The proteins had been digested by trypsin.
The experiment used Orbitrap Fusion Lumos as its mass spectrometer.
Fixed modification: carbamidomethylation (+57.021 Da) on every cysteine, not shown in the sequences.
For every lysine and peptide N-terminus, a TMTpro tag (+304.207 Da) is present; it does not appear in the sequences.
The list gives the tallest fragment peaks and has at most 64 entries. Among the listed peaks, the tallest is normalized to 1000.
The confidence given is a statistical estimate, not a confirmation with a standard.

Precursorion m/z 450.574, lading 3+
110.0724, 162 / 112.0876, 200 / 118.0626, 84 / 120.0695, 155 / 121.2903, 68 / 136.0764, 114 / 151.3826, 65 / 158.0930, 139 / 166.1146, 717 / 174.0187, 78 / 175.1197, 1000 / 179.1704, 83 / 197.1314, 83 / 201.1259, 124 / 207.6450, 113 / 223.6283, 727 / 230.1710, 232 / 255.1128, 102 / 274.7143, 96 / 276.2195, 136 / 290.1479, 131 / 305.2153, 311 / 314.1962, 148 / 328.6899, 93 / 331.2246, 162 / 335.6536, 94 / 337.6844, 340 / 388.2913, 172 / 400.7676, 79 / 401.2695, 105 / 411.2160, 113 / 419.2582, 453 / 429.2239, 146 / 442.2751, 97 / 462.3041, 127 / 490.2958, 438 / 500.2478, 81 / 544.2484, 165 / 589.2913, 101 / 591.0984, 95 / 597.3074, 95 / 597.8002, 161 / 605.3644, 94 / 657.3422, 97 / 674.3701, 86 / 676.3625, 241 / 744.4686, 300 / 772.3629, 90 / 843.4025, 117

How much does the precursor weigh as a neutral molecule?
The neutral mass is 1348.700 Da, from (m/z − 1.00728) × 3.

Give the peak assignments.
y1 +R: 175.1197
y2 +R: 331.2246
y2 2+: 166.1146
y3 2+ +D: 223.6283
y5 2+ +LD: 337.6844
b1 +N: 419.2582
b2 +A: 490.2958
b4 +AD: 676.3625
y1-NH3: 158.0930
y2-NH3: 314.1962
y3-NH3: 429.2239
y4-NH3: 544.2484
y6-NH3: 772.3629
y7-NH3: 843.4025
a2: 462.3041
int(LDDR): 500.2478
R-NH3 immonium: 112.0876
intact tag: 305.2153

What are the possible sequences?
  NAADLDDRR (0.90)

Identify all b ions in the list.
b1, b2 and b4.

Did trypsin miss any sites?
missed=1; after R8.

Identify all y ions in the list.
y1, y2, y3 and y5.